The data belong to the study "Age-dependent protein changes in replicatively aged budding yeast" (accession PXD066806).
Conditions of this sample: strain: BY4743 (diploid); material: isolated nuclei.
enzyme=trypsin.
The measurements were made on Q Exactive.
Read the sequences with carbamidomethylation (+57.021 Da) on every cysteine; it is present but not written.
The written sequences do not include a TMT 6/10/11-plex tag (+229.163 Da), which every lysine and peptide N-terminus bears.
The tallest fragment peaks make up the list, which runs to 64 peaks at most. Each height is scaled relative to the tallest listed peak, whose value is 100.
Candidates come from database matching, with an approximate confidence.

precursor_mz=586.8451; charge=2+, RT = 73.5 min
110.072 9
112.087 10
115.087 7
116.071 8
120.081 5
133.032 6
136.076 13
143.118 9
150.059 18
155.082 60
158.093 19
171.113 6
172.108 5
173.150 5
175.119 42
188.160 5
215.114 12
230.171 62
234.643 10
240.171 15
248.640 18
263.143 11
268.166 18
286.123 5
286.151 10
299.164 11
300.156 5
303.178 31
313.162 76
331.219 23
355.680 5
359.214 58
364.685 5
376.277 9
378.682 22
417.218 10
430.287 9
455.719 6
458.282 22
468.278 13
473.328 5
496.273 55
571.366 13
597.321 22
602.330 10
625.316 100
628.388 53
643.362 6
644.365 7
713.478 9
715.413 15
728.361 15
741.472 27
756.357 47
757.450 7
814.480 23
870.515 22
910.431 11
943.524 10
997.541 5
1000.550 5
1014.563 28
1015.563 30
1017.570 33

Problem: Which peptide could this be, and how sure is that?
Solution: {"EVLGIEAGR": 0.99}

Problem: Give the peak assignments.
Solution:
175.12: y1+
303.18: y3+
602.33: y6+
715.41: y7+
814.48: y8+
359.21: b1+
458.28: b2+
571.37: b3+
628.39: b4+
741.47: b5+
870.52: b6+
158.09: y1-NH3+
215.11: y2-NH3+
286.15: y3-NH3+
331.22: a1+
430.29: a2+
713.48: a5+
300.16: GIE internal
112.09: R-NH3 immonium
230.17: cleaved tag

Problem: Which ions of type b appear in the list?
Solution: b1, b2, b3, b4, b5 and b6.

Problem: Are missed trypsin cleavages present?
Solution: None present.